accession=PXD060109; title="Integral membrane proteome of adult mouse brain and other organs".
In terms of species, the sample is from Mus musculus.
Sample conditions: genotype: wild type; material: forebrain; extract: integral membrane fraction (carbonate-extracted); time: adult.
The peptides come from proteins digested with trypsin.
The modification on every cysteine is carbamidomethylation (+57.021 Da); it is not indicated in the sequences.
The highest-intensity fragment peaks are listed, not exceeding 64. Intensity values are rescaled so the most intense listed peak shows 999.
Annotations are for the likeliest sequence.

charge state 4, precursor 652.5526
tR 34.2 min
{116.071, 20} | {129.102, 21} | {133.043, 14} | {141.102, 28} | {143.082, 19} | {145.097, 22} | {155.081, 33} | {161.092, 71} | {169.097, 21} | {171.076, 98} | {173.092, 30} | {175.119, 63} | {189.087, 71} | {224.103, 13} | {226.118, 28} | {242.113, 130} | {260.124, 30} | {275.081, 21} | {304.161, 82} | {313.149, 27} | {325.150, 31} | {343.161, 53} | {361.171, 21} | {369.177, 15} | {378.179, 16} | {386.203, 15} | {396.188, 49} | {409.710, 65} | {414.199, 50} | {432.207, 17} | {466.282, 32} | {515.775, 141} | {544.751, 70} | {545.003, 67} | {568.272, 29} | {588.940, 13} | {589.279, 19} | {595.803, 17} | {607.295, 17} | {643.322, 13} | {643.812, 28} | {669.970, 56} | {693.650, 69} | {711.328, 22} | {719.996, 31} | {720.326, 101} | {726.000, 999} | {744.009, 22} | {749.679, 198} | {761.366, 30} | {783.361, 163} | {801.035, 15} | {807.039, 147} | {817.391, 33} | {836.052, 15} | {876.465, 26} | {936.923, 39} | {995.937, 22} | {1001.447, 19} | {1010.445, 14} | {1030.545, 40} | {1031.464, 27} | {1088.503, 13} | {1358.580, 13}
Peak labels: 175.119: y1, 304.161: y2, 409.710: y7 2+, 568.272: y10 2+, 761.366: y13 2+, 588.940: y15 3+, 669.970: y18 3+, 693.650: y19 3+, 1088.503: y20 2+, 726.000: y20 3+, 749.679: y21 3+, 783.361: y22 3+, 807.039: y23 3+, 836.052: y24 3+, 189.087: b2, 260.124: b3, 361.171: b4, 432.207: b5, 995.937: y18-NH3 2+, 171.076: b2-H2O, 242.113: b3-H2O, 343.161: b4-H2O, 414.199: b5-H2O, 161.092: a2, 141.102: int AP-CO, 145.097: int AT-CO, 155.081: int AT-H2O, 169.097: int AP, 173.092: int AT, 226.118: int PAG, 589.279: y15 3+ iso1
Call: TSATAPAGGEQDRTESTETGAREER
Estimated probability: 0.99
Chemical formula: C101H167N35O46
Bond coverage: 13 of 24
Protein: Voltage-dependent N-type calcium channel subunit alpha-1B (Cacna1b, O55017)
Position in protein: 860-884
Species: Mus musculus
Observed mass: 2606.181 Da
Order taken from the database: G8-E10, Q11-D12, R13-E15, S16-E18, T19-E23